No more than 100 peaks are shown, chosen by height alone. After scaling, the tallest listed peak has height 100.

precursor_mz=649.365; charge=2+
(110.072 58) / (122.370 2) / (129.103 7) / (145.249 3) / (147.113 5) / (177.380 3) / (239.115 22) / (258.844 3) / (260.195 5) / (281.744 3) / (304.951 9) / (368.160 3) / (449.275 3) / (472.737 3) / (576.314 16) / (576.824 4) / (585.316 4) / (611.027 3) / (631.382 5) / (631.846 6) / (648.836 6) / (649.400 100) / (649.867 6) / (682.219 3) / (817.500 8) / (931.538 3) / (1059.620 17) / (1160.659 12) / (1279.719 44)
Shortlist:
1. HTEISQVSIRK	very strong, 99%
PTMs: none
Intensity explained: 41%
Cleavages seen: 5 of 10
Protein's organism: Bacillus subtilis
Order not fixed by the main ion series: S5-R10
Peak assignments: 110.072 -> immonium H, 129.103 -> y1-H2O, 147.113 -> y1, 239.115 -> b2, 368.160 -> b3, 576.314 -> b10++, 817.500 -> y7, 1059.620 -> y9, 1160.659 -> y10

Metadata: The analysed material came from Bacillus subtilis subsp. subtilis str. 168. The sample: strain: 168. Proteins were subjected to digestion with trypsin. The data come from Q Exactive.